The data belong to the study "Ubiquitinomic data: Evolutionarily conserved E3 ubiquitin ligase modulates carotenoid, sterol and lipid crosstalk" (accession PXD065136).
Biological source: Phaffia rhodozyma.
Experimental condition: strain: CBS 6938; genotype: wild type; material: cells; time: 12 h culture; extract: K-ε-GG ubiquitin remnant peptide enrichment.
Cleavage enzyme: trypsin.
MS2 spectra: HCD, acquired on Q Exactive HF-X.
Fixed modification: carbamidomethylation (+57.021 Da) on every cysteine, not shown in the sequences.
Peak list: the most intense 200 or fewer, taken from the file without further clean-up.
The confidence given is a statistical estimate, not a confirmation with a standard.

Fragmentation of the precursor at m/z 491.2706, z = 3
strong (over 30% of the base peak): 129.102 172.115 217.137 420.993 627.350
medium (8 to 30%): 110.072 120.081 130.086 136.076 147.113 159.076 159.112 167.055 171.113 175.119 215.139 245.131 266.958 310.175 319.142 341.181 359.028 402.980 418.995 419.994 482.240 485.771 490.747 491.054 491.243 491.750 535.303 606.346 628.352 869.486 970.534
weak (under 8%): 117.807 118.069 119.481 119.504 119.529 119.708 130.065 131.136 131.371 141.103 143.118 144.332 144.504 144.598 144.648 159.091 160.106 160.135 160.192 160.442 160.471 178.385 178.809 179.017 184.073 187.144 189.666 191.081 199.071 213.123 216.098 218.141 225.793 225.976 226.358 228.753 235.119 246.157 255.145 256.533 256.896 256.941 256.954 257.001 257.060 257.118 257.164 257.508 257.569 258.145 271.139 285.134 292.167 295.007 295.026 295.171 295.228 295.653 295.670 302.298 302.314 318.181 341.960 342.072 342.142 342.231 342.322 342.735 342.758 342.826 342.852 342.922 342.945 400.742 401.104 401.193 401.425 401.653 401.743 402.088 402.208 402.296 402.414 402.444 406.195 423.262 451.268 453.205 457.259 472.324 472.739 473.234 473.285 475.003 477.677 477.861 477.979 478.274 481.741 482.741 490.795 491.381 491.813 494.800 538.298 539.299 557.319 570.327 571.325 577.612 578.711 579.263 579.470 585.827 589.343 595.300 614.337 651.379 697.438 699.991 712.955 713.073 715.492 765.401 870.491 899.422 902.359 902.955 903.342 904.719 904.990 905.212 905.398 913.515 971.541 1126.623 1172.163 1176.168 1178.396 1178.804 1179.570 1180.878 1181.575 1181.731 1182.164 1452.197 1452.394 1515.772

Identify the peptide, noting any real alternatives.
#1 MITGVTK(+114.04)GFLYK: 0.99

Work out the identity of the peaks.
120.081: imm(F); 129.102: y1-H2O; 130.086: y1-NH3; 136.076: imm(Y); 147.113: y1; 217.137: a2; 218.141: a2 isotope; 245.131: b2; 258.145: internal TGV; 292.167: y2-H2O; 310.175: y2; 318.181: a3; 423.262: y3; 485.771: y7²⁺; 535.303: y8²⁺; 570.327: y4; 614.337: y10²⁺; 627.350: y5; 628.352: y5 isotope; 869.486: y6; 870.491: y6 isotope; 970.534: y7; 971.541: y7 isotope; 1126.623: y9

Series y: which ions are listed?
y1, y2, y3, y4, y5, y6, y7, y8, y9 and y10.

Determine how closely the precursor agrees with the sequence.
With a calculated m/z of 491.2708, the error comes to -0.3 ppm.